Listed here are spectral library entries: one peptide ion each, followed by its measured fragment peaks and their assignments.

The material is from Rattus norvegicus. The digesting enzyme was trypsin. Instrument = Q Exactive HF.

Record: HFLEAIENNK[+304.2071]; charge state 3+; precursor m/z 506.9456
```
110.071 : 999 [immonium H]
120.081 : 217 [immonium F]
136.076 : 106
156.077 : 87
175.119 : 155
226.082 : 90
230.170 : 132
257.140 : 215 [a2]
285.135 : 397 [b2]
305.214 : 532 [intact tag]
323.225 : 260
380.208 : 180 [b3-18]
388.288 : 411
398.219 : 136 [b3]
425.804 : 198
440.283 : 166
451.320 : 592 [y1]
527.261 : 292 [b4]
564.313 : 109
565.363 : 198 [y2]
570.303 : 156 [a5]
598.298 : 781 [b5]
662.379 : 97 [y3-17]
663.382 : 111
679.401 : 138 [y3]
683.388 : 86 [a6]
711.383 : 207 [b6]
737.516 : 126
785.451 : 229
791.421 : 120 [y4-17]
840.424 : 79 [b7]
851.603 : 231
1076.714 : 195
1112.671 : 89
1145.733 : 91
1163.744 : 103
1303.806 : 195
1321.818 : 92
1358.682 : 103
1518.807 : 121
```
Probability correct: 0.99

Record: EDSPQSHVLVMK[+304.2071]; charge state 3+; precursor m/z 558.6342
```
110.071 : 146 [immonium H]
181.061 : 110
185.165 : 55
199.071 : 165
217.082 : 105 [a2]
225.098 : 100 [int(SH)]
226.118 : 96 [int(PQ)]
227.066 : 177 [b2-18]
230.170 : 82
245.077 : 125 [b2]
305.214 : 76 [intact tag]
313.151 : 61 [int(SPQ)]
314.098 : 50 [b3-18]
324.166 : 99 [int(SHV)]
381.151 : 60
450.209 : 156 [int(PQSH)]
451.320 : 807 [y1]
519.231 : 49
521.283 : 207
537.241 : 59
549.278 : 233 [int(PQSHV)]
582.360 : 999 [y2]
634.366 : 75
636.309 : 102
662.363 : 124 [int(PQSHVL)]
681.428 : 424 [y3]
735.305 : 114
745.289 : 193
749.393 : 62
763.300 : 388 [b7-18]
781.310 : 103 [b7]
794.512 : 332 [y4]
816.362 : 49
834.374 : 129
844.357 : 50
862.368 : 433 [b8-18]
880.379 : 119 [b8]
893.579 : 110 [y5]
975.452 : 231 [b9-18]
993.463 : 75 [b9]
```
Probability correct: 0.99

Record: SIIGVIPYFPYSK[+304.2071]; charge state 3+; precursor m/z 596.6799
```
120.081 : 626 [immonium F]
136.076 : 222 [immonium Y]
171.113 : 38 [int(IG)]
173.128 : 563 [a2]
201.123 : 215 [b2]
225.160 : 34
230.170 : 57
233.128 : 463 [int(PY-28)]
261.123 : 426 [int(PY)]
270.181 : 123 [int(IGV)]
305.214 : 52 [intact tag]
339.203 : 66
353.218 : 77 [b4-18]
355.270 : 39
371.228 : 113 [b4]
374.207 : 33 [int(IPY)]
388.288 : 36
408.192 : 142 [int(PYF)]
418.298 : 46
442.302 : 56 [a5]
451.320 : 282 [y1]
452.286 : 97 [b5-18]
470.297 : 109 [b5]
508.341 : 58
531.382 : 46
533.325 : 36
537.349 : 34
538.352 : 675 [y2]
583.381 : 33 [b6]
605.394 : 141
618.414 : 33
646.409 : 48
677.373 : 64
701.415 : 436 [y3]
732.389 : 43
780.458 : 94 [y4-18]
797.464 : 36
798.467 : 999 [y4]
945.536 : 166 [y5]
1205.653 : 65 [y7]
```
Probability correct: 0.99